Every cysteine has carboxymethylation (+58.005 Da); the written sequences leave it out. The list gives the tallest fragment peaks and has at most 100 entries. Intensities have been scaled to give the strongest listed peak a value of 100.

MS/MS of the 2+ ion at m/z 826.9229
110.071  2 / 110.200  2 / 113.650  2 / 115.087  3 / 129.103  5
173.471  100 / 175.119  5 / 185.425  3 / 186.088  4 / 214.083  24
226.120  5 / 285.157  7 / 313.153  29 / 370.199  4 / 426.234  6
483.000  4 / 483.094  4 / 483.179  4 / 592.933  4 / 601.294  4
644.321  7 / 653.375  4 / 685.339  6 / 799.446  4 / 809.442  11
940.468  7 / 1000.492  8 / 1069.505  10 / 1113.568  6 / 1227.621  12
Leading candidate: [+27.9949]-GQVINLDQLHSSWK
How sure: 0.35
Close rivals: other (prob. 0.65)
Marked peaks:
m/z 110.071: Imm-H
m/z 129.103: y1-H2O
m/z 186.088: a2
m/z 214.083: b2
m/z 285.157: a3
m/z 313.153: b3
m/z 426.234: b4
m/z 644.321: y5
m/z 653.375: b6
m/z 1000.492: y8
m/z 1113.568: y9
m/z 1227.621: y10

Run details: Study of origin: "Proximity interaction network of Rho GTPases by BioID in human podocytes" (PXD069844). Sample origin: Homo sapiens. BioID proximity labelling in immortalized human podocytes with BirA-tagged RhoA, Rac1 and Cdc42 baits. Baits cover wild-type, nucleotide-free and constitutively active forms to map interactors of each nucleotide state. Experimental condition: material: immortalized podocytes, streptavidin pulldown; treatment: BioID bait Rac1; genotype: wild type. For digestion, trypsin was used. The mass spectrometer used for acquisition was Orbitrap Fusion.